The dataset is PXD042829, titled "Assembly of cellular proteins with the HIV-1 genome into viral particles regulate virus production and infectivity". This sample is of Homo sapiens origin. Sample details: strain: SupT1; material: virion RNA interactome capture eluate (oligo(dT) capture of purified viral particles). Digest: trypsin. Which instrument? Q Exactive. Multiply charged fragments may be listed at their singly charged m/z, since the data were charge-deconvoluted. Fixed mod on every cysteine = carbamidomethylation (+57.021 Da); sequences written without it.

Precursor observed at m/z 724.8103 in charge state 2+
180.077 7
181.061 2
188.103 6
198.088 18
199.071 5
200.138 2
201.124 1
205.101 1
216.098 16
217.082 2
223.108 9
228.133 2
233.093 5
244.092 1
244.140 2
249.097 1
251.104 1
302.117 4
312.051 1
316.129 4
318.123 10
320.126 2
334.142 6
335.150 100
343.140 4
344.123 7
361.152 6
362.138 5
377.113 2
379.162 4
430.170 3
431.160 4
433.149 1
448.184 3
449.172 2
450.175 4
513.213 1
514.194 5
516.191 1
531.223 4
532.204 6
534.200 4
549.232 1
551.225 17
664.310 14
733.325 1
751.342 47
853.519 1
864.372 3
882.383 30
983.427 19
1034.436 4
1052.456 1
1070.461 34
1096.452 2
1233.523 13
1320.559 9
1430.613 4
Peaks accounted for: 335.15 y2 | 450.18 y3 | 551.23 y4 | 664.31 y5 | 751.34 y6 | 882.38 y7 | 983.43 y8 | 1070.46 y9 | 1233.52 y10 | 1320.56 y11 | 216.10 b2 | 379.16 b3 | 318.12 y2-NH3 | 433.15 y3-NH3 | 534.20 y4-NH3 | 733.33 y6-H2O | 864.37 y7-H2O | 1052.46 y9-H2O | 198.09 b2-H2O | 199.07 b2-NH3 | 361.15 b3-H2O | 362.14 b3-NH3 | 448.18 b4-H2O | 449.17 b4-NH3 | 549.23 b5-H2O | 188.10 a2 | 201.12 SI internal | 217.08 TD internal | 223.11 SY-CO internal | 233.09 SY-H2O internal | 251.10 SY internal | 302.12 STM-H2O internal | 320.13 STM internal | 377.11 TDC internal
Proposed sequence: QSYSTMSITDCR (99%)
Calculated mass: 1447.6072 Da
Precursor mass error: -0.8 ppm
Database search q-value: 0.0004
From protein: Ribonuclease pancreatic (RNASE1, P61823)
Position in protein: 100-111
Taxon: Bos taurus
Residues whose order the peaks leave open: C11-R12